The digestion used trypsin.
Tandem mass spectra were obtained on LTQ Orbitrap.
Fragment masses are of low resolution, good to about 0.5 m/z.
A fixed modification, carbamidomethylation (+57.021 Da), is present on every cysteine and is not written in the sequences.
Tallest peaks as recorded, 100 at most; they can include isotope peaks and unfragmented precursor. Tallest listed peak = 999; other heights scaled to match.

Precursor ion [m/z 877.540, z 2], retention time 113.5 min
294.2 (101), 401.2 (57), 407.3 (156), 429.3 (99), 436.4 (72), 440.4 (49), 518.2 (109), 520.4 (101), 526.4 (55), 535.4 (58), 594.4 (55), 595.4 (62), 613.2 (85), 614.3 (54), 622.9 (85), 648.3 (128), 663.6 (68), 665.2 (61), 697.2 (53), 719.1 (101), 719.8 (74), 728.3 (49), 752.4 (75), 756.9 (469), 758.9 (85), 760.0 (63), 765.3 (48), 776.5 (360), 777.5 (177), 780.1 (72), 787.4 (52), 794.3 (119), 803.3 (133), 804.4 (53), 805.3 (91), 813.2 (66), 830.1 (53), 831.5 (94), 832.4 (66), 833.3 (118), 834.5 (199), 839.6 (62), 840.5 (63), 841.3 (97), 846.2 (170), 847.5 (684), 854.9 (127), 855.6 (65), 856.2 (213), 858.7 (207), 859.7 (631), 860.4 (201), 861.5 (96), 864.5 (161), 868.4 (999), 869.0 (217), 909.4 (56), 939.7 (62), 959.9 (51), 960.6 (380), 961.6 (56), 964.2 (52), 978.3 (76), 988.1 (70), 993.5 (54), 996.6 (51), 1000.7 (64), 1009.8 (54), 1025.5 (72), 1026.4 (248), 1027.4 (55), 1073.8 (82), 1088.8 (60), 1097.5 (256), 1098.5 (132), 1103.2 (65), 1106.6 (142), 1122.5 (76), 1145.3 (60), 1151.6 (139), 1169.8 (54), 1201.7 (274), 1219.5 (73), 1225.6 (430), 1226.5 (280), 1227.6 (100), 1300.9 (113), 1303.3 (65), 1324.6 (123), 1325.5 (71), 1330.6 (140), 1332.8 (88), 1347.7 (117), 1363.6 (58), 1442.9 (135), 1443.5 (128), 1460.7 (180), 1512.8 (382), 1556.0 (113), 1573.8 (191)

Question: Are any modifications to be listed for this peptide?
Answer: Affirmative: a heavy SILAC label on R15.

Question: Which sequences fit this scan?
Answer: QLPDVQLLAQQLLLR(+6) [0.99]

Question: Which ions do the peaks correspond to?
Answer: y2 = 294.2; y3 = 407.3; y4 = 520.4; y5 = 648.3; y13^2 = 756.9; y6 = 776.5; y6 iso1 = 777.5; b7 = 794.3; y7 = 847.5; prec-18^2 = 868.4; y8 = 960.6; y8 iso1 = 961.6; y9 = 1073.8; b10 = 1106.6; y10 = 1201.7; y11 = 1300.9; b12 = 1347.7; b13 = 1460.7; y13 = 1512.8; b14 = 1573.8

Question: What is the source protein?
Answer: Prostaglandin G/H synthase 1 (Ptgs1, P22437), residues 172 to 186.

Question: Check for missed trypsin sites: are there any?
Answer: Count: 0.

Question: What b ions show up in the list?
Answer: b7, b10, b12, b13 and b14.

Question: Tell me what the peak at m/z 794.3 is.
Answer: Identity of m/z 794.3: b7 - the first 7 residues (QLPDVQL), charge 1+.